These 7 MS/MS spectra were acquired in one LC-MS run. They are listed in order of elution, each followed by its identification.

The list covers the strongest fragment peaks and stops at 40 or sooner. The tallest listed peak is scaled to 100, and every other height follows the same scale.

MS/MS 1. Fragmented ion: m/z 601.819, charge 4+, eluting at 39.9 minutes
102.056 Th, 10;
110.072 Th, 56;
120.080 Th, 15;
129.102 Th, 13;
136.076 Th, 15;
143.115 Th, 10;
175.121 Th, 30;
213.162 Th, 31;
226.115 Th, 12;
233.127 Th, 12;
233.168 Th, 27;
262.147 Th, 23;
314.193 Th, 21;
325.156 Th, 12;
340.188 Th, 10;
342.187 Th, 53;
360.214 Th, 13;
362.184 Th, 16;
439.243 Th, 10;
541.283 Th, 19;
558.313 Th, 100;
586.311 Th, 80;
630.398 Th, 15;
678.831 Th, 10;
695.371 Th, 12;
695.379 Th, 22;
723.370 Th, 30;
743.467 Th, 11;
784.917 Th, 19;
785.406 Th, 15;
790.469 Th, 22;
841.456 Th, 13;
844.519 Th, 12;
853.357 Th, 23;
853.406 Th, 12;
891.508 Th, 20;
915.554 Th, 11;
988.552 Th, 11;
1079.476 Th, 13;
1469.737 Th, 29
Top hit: RGQPFHLVLFLSRPYESSDR
How sure: highly likely, 90%
Modified residues: none
Monoisotopic mass: 2403.2448 Da
Share of listed intensity explained: 68%
From protein: Protein-glutamine gamma-glutamyltransferase K (TGM1, P22758)
Residues: 163-182
Measured neutral mass: 2403.247 Da
Peak annotations:
102.056 Th, 10 immonium E;
110.072 Th, 56 immonium H;
120.080 Th, 15 immonium F;
129.102 Th, 13 ?;
136.076 Th, 15 immonium Y;
143.115 Th, 10 ?;
175.121 Th, 30 y1;
213.162 Th, 31 internal LV;
226.115 Th, 12 ?;
233.127 Th, 12 ?;
233.168 Th, 27 ?;
262.147 Th, 23 ?;
314.193 Th, 21 a3;
325.156 Th, 12 b3-NH3;
340.188 Th, 10 ?;
342.187 Th, 53 b3;
360.214 Th, 13 ?;
362.184 Th, 16 b6 2+;
439.243 Th, 10 b4;
541.283 Th, 19 ?;
558.313 Th, 100 a5;
586.311 Th, 80 b5;
630.398 Th, 15 ?;
678.831 Th, 10 y11 2+;
695.371 Th, 12 a6;
695.379 Th, 22 ?;
723.370 Th, 30 b6;
743.467 Th, 11 ?;
784.917 Th, 19 y13 2+;
785.406 Th, 15 ?;
790.469 Th, 22 ?;
841.456 Th, 13 y14 2+;
844.519 Th, 12 ?;
853.357 Th, 23 y7;
853.406 Th, 12 ?;
891.508 Th, 20 ?;
915.554 Th, 11 ?;
988.552 Th, 11 ?;
1079.476 Th, 13 y9-NH3;
1469.737 Th, 29 y12

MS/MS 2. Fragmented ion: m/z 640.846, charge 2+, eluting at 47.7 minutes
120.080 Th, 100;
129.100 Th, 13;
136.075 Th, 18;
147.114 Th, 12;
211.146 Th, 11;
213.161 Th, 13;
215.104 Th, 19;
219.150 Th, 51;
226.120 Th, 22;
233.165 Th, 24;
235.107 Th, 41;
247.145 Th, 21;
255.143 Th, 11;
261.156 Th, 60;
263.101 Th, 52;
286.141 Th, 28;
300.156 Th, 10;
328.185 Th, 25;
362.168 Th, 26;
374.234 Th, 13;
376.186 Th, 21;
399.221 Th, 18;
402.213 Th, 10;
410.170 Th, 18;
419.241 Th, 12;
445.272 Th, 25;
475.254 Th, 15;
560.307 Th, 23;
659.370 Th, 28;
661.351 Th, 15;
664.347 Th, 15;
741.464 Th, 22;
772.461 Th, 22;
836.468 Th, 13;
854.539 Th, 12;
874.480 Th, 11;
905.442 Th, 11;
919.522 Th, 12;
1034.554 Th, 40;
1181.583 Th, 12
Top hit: VFDFLVDAINK
How sure: almost certain, 99%
Modified residues: none
Monoisotopic mass: 1279.6812 Da
Share of listed intensity explained: 75%
From protein: Myosin IE (MYO1E, G1TAB8)
Residues: 363-373
Measured neutral mass: 1279.677 Da
Peak annotations:
120.080 Th, 100 immonium F;
129.100 Th, 13 ?;
136.075 Th, 18 ?;
147.114 Th, 12 y1;
211.146 Th, 11 ?;
213.161 Th, 13 internal LV;
215.104 Th, 19 internal VD;
219.150 Th, 51 a2;
226.120 Th, 22 ?;
233.165 Th, 24 ?;
235.107 Th, 41 internal FD-CO;
247.145 Th, 21 b2;
255.143 Th, 11 ?;
261.156 Th, 60 y2;
263.101 Th, 52 internal FD;
286.141 Th, 28 internal VDA;
300.156 Th, 10 internal DAI;
328.185 Th, 25 internal LVD;
362.168 Th, 26 b3;
374.234 Th, 13 y3;
376.186 Th, 21 internal DFL;
399.221 Th, 18 internal LVDA;
402.213 Th, 10 ?;
410.170 Th, 18 internal FDF;
419.241 Th, 12 ?;
445.272 Th, 25 y4;
475.254 Th, 15 internal DFLV;
560.307 Th, 23 y5;
659.370 Th, 28 y6;
661.351 Th, 15 ?;
664.347 Th, 15 ?;
741.464 Th, 22 ?;
772.461 Th, 22 y7;
836.468 Th, 13 ?;
854.539 Th, 12 ?;
874.480 Th, 11 ?;
905.442 Th, 11 ?;
919.522 Th, 12 y8;
1034.554 Th, 40 y9;
1181.583 Th, 12 ?

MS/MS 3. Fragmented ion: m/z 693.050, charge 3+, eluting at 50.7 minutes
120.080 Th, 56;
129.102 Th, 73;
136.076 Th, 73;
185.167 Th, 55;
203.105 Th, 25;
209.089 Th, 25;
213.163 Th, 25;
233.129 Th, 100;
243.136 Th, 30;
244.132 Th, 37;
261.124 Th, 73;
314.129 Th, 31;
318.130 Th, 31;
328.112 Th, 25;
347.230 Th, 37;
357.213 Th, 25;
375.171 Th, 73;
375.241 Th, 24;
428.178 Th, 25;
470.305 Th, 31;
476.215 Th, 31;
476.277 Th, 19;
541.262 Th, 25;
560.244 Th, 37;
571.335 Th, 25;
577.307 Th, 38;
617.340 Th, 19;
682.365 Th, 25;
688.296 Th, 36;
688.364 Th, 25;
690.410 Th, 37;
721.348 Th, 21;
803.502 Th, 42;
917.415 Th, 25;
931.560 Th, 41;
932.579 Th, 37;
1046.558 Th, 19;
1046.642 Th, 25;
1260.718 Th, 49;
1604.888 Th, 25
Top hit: IVPYNTETLDKLLTESLK
How sure: highly likely, 90%
Modified residues: none
Monoisotopic mass: 2076.1354 Da
Share of listed intensity explained: 39%
From protein: Phosphoinositide-3-kinase adaptor protein 1 (PIK3AP1, G1U976)
Residues: 111-128
Measured neutral mass: 2076.128 Da
Peak annotations:
120.080 Th, 56 ?;
129.102 Th, 73 ?;
136.076 Th, 73 immonium Y;
185.167 Th, 55 a2;
203.105 Th, 25 ?;
209.089 Th, 25 ?;
213.163 Th, 25 b2;
233.129 Th, 100 ?;
243.136 Th, 30 ?;
244.132 Th, 37 ?;
261.124 Th, 73 ?;
314.129 Th, 31 ?;
318.130 Th, 31 internal TES;
328.112 Th, 25 ?;
347.230 Th, 37 y3;
357.213 Th, 25 ?;
375.171 Th, 73 internal PYN;
375.241 Th, 24 ?;
428.178 Th, 25 ?;
470.305 Th, 31 internal LDKL;
476.215 Th, 31 internal PYNT;
476.277 Th, 19 y4;
541.262 Th, 25 ?;
560.244 Th, 37 ?;
571.335 Th, 25 y10-H2O 2+;
577.307 Th, 38 ?;
617.340 Th, 19 ?;
682.365 Th, 25 ?;
688.296 Th, 36 ?;
688.364 Th, 25 b6;
690.410 Th, 37 y6;
721.348 Th, 21 ?;
803.502 Th, 42 y7;
917.415 Th, 25 ?;
931.560 Th, 41 ?;
932.579 Th, 37 ?;
1046.558 Th, 19 ?;
1046.642 Th, 25 ?;
1260.718 Th, 49 y11;
1604.888 Th, 25 y14

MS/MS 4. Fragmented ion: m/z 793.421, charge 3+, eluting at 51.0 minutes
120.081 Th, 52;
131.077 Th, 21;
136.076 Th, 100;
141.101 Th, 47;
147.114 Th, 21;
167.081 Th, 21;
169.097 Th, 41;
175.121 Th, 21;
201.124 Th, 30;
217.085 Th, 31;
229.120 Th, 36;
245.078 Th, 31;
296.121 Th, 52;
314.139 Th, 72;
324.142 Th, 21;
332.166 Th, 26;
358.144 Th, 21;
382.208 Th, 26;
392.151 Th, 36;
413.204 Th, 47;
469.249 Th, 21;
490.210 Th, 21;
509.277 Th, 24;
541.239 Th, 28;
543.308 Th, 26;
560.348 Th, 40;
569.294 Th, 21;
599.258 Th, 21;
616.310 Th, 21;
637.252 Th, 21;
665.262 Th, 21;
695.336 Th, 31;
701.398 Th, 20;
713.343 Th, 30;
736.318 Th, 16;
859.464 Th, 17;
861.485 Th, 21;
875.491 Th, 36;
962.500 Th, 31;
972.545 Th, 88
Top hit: LLSSAFDEVYPALPSEVQTAIK
How sure: highly likely, 90%
Modified residues: none
Monoisotopic mass: 2377.2417 Da
Share of listed intensity explained: 42%
From protein: Importin-5 (IPO5, G1SKP2)
Residues: 54-75
Measured neutral mass: 2377.241 Da
Peak annotations:
120.081 Th, 52 immonium F;
131.077 Th, 21 ?;
136.076 Th, 100 immonium Y;
141.101 Th, 47 ?;
147.114 Th, 21 y1;
167.081 Th, 21 ?;
169.097 Th, 41 ?;
175.121 Th, 21 ?;
201.124 Th, 30 ?;
217.085 Th, 31 ?;
229.120 Th, 36 ?;
245.078 Th, 31 ?;
296.121 Th, 52 ?;
314.139 Th, 72 internal PSE;
324.142 Th, 21 ?;
332.166 Th, 26 internal YPA;
358.144 Th, 21 ?;
382.208 Th, 26 ?;
392.151 Th, 36 internal FDE;
413.204 Th, 47 internal PSEV;
469.249 Th, 21 ?;
490.210 Th, 21 ?;
509.277 Th, 24 ?;
541.239 Th, 28 ?;
543.308 Th, 26 ?;
560.348 Th, 40 y5;
569.294 Th, 21 ?;
599.258 Th, 21 ?;
616.310 Th, 21 ?;
637.252 Th, 21 ?;
665.262 Th, 21 ?;
695.336 Th, 31 ?;
701.398 Th, 20 ?;
713.343 Th, 30 ?;
736.318 Th, 16 ?;
859.464 Th, 17 ?;
861.485 Th, 21 ?;
875.491 Th, 36 y8;
962.500 Th, 31 b9;
972.545 Th, 88 y9

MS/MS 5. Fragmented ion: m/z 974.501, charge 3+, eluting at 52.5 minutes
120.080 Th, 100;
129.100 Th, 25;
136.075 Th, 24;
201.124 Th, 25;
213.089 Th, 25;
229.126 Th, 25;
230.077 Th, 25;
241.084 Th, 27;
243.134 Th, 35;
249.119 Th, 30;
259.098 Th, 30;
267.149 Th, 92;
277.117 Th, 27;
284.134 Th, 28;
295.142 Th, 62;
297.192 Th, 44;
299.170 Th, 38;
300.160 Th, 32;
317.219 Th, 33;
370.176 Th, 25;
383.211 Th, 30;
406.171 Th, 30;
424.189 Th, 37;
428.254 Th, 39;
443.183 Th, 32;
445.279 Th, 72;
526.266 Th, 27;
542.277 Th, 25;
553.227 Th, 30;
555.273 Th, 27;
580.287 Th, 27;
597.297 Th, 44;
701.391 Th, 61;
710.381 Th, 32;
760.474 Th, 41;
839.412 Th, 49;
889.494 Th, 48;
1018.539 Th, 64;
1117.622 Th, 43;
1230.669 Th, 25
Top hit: FFEEVNSPAKNDALELVEETTLQGLK
How sure: highly likely, 90%
Modified residues: none
Monoisotopic mass: 2920.4706 Da
Share of listed intensity explained: 56%
From protein: Very long-chain specific acyl-CoA dehydrogenase, mitochondrial (ACADVL, G1SS41)
Residues: 111-136
Measured neutral mass: 2920.481 Da
Peak annotations:
120.080 Th, 100 immonium F;
129.100 Th, 25 ?;
136.075 Th, 24 ?;
201.124 Th, 25 ?;
213.089 Th, 25 ?;
229.126 Th, 25 ?;
230.077 Th, 25 internal ND;
241.084 Th, 27 ?;
243.134 Th, 35 internal LE;
249.119 Th, 30 ?;
259.098 Th, 30 ?;
267.149 Th, 92 a2;
277.117 Th, 27 internal FE;
284.134 Th, 28 ?;
295.142 Th, 62 b2;
297.192 Th, 44 internal PAK;
299.170 Th, 38 internal LQG;
300.160 Th, 32 ?;
317.219 Th, 33 y3;
370.176 Th, 25 ?;
383.211 Th, 30 ?;
406.171 Th, 30 b3-H2O;
424.189 Th, 37 b3;
428.254 Th, 39 y4-NH3;
443.183 Th, 32 ?;
445.279 Th, 72 y4;
526.266 Th, 27 ?;
542.277 Th, 25 ?;
553.227 Th, 30 b4;
555.273 Th, 27 ?;
580.287 Th, 27 ?;
597.297 Th, 44 internal PAKNDA;
701.391 Th, 61 ?;
710.381 Th, 32 ?;
760.474 Th, 41 ?;
839.412 Th, 49 ?;
889.494 Th, 48 y8;
1018.539 Th, 64 y9;
1117.622 Th, 43 y10;
1230.669 Th, 25 ?

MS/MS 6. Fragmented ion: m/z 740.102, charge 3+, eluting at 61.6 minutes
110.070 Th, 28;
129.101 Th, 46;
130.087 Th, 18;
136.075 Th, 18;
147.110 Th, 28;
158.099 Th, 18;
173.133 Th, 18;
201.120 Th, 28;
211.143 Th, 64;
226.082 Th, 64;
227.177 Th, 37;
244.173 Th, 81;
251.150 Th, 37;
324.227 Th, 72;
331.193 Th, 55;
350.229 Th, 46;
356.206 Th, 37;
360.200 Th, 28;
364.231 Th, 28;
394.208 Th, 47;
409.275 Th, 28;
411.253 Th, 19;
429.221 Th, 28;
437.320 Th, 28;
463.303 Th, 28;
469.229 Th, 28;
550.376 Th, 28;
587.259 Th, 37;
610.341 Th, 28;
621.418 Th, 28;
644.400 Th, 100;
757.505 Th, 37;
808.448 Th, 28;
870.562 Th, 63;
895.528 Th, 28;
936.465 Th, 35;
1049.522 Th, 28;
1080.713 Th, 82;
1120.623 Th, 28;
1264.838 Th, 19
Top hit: ENTLM(+15.99)VLHLAPLLLLSISPK
How sure: highly likely, 90%
Modified residues: oxidation on M5
Monoisotopic mass: 2217.2807 Da
Share of listed intensity explained: 48%
Measured neutral mass: 2217.284 Da
Peak annotations:
110.070 Th, 28 immonium H;
129.101 Th, 46 y1-H2O;
130.087 Th, 18 y1-NH3;
136.075 Th, 18 ?;
147.110 Th, 28 y1;
158.099 Th, 18 ?;
173.133 Th, 18 ?;
201.120 Th, 28 ?;
211.143 Th, 64 ?;
226.082 Th, 64 b2-H2O;
227.177 Th, 37 ?;
244.173 Th, 81 ?;
251.150 Th, 37 ?;
324.227 Th, 72 internal PLL;
331.193 Th, 55 y3;
350.229 Th, 46 ?;
356.206 Th, 37 ?;
360.200 Th, 28 ?;
364.231 Th, 28 internal LHL;
394.208 Th, 47 ?;
409.275 Th, 28 ?;
411.253 Th, 19 ?;
429.221 Th, 28 ?;
437.320 Th, 28 ?;
463.303 Th, 28 internal VLHL;
469.229 Th, 28 b8-NH3 2+;
550.376 Th, 28 ?;
587.259 Th, 37 b5-H2O;
610.341 Th, 28 ?;
621.418 Th, 28 ?;
644.400 Th, 100 y6;
757.505 Th, 37 ?;
808.448 Th, 28 ?;
870.562 Th, 63 y8;
895.528 Th, 28 ?;
936.465 Th, 35 b8-H2O;
1049.522 Th, 28 ?;
1080.713 Th, 82 y10;
1120.623 Th, 28 ?;
1264.838 Th, 19 y12

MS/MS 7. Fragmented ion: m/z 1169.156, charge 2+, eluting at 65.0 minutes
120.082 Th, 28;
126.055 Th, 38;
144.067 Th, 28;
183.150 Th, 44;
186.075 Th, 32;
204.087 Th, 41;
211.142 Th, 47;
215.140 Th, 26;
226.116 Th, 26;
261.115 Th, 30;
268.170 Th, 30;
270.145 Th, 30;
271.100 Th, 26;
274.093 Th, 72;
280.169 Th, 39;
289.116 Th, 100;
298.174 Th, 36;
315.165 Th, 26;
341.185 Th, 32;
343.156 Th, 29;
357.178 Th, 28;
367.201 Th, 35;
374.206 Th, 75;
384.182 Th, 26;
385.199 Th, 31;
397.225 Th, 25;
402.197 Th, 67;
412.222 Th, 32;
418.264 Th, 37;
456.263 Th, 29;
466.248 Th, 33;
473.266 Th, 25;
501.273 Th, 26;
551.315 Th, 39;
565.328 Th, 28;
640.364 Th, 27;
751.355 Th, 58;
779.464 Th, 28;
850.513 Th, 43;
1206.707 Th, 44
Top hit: SSNIVFSPLSVTAALATLFLGTK
How sure: highly likely, 90%
Modified residues: none
Monoisotopic mass: 2336.2991 Da
Share of listed intensity explained: 42%
Measured neutral mass: 2336.297 Da
Peak annotations:
120.082 Th, 28 immonium F;
126.055 Th, 38 ?;
144.067 Th, 28 ?;
183.150 Th, 44 ?;
186.075 Th, 32 ?;
204.087 Th, 41 ?;
211.142 Th, 47 ?;
215.140 Th, 26 ?;
226.116 Th, 26 ?;
261.115 Th, 30 a3;
268.170 Th, 30 ?;
270.145 Th, 30 ?;
271.100 Th, 26 b3-H2O;
274.093 Th, 72 ?;
280.169 Th, 39 ?;
289.116 Th, 100 b3;
298.174 Th, 36 internal SPL;
315.165 Th, 26 internal SNI;
341.185 Th, 32 ?;
343.156 Th, 29 ?;
357.178 Th, 28 ?;
367.201 Th, 35 ?;
374.206 Th, 75 a4;
384.182 Th, 26 b4-H2O;
385.199 Th, 31 ?;
397.225 Th, 25 ?;
402.197 Th, 67 b4;
412.222 Th, 32 ?;
418.264 Th, 37 y4;
456.263 Th, 29 ?;
466.248 Th, 33 ?;
473.266 Th, 25 ?;
501.273 Th, 26 b5;
551.315 Th, 39 ?;
565.328 Th, 28 y5;
640.364 Th, 27 ?;
751.355 Th, 58 ?;
779.464 Th, 28 y7;
850.513 Th, 43 y8;
1206.707 Th, 44 y12

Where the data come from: The sample originates from Oryctolagus cuniculus cuniculus. The study asks whether 18 generations of selection for daily growth in a paternal rabbit line changed seminal traits, seminal plasma and sperm proteome, and fertility, comparing two groups re-derived from vitrified embryos. This dataset is the spectral library for spermatozoon membrane proteins, built from a pool of all membrane samples. Pooled sperm membrane protein extracts resolved by 1D SDS-PAGE, 5 gel slices in-gel trypsin digested; nanoLC C18 30-min gradient on TripleTOF 5600, data-dependent acquisition for SWATH spectral library. Experimental condition: strain: paternal line R; material: spermatozoa. Enzymatic digestion was performed using trypsin. The mass spectrometer was TripleTOF 5600.